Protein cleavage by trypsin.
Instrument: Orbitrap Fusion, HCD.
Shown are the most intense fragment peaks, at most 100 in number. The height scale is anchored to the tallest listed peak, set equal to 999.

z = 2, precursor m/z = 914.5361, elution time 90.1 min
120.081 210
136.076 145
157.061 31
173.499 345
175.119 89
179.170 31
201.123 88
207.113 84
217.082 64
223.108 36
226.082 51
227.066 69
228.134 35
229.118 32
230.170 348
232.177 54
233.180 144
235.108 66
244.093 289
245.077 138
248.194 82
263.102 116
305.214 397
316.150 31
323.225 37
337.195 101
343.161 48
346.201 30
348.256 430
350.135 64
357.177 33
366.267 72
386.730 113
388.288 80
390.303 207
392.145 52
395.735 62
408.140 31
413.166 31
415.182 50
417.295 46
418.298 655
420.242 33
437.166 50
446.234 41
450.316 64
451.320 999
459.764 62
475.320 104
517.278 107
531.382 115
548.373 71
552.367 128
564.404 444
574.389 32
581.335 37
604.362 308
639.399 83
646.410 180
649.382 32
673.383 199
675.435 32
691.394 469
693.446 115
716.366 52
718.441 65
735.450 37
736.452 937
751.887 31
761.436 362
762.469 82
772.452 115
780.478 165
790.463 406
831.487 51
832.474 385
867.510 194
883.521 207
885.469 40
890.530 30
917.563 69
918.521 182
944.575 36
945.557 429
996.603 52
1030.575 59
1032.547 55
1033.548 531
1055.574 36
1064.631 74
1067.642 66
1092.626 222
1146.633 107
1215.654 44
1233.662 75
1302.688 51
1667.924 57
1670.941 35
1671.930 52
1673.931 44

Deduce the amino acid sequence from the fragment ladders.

Given a precursor m/z of 914.5361 and a charge of 2+, the neutral mass equals 1827.058 Da.

y series | from C-terminus | start H2O + H+ (19.018):
y1 451.320: +432.302 = K(+304.21)
y2 552.367: +101.047 = T
y3 639.399: +87.032 = S
y4 736.452: +97.053 = P
y5 883.521: +147.069 = F
y6 996.603: +113.082 = L/I
y7 1067.642: +71.039 = A
Last y -> MH+ (whole peptide): 760.42 = a gap of unknown composition

b ladder, read from the N-terminal end, beginning with a proton (1.007):
b1 418.298: +417.291 = L/I with the terminal +304.21
b2 531.382: +113.084 = L/I
b3 646.410: +115.028 = D
b4 761.436: +115.026 = D
b5 832.474: +71.038 = A
b6 945.557: +113.083 = L/I
b7 1092.626: +147.069 = F

Matched peptide: [TMTpro]-LLDDALFPSTK[TMTpro]. Calculated mass: 1827.064 Da. The ladders do not distinguish L from I.

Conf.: very high, 99%
Explained peaks: y1 = 451.320, y4 = 736.452, b1 = 418.298, b6 = 945.557, cleaved tag = 305.214, b5 = 832.474, b4 = 761.436, b7 = 1092.626, immonium F = 120.081, a1 = 390.303, y5 = 883.521, b3 = 646.410, y2 = 552.367, b2 = 531.382, y3 = 639.399, a7 = 1064.631, a6 = 917.563, y7 = 1067.642, y4-H2O = 718.441, y6 = 996.603, int(LDDA) = 415.182
Likely interfering peptide: [TMTpro]-LGESVQDLSSFDEYSSELK[TMTpro], charge 3, m/z 914.47; its peaks: b2 = 475.320, y2 = 564.404, b3 = 604.362, b4 = 691.394, y3 = 693.446, y4 = 780.478, b5 = 790.463, y5 = 867.510, b6 = 918.521, y6 = 1030.575, b7 = 1033.548, b8 = 1146.633, b9 = 1233.662